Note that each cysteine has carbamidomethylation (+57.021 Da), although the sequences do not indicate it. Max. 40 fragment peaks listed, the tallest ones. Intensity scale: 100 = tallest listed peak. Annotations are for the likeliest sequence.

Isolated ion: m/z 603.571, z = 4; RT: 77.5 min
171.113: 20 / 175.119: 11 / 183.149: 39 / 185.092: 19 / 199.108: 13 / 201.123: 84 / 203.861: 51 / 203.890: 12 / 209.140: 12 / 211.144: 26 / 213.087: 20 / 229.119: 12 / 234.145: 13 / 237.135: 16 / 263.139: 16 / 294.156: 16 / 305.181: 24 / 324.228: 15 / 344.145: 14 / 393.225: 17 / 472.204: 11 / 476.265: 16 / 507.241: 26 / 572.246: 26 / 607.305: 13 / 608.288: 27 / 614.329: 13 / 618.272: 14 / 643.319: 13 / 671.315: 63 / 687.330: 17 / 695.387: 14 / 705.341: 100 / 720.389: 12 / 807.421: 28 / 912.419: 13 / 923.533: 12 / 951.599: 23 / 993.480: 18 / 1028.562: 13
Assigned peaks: 234.145 y2, 305.181 y3, 507.241 y5, 608.288 y6, 705.341 y7, 1028.562 y10, 572.246 b5, 671.315 b6, 912.419 b9, 687.330 y7-H2O, 643.319 a6, 294.156 int. GVH, 324.228 int. PIL, 393.225 int. GVHV, 472.204 int. PTSDA, 614.329 int. PGSPFK
Plausible peptides: {"YDGVHVPGSPFKVPILPTSDASK": "probable"}
Mods: none | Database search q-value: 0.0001 | Precursor neutral mass: 2410.255 Da | Order not shown by the fragments: Y1-H5, P7-S9, P10-V13, P14-L16, S19-D20, S22-K23

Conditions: Digested with trypsin. The instrument in this experiment was Q Exactive.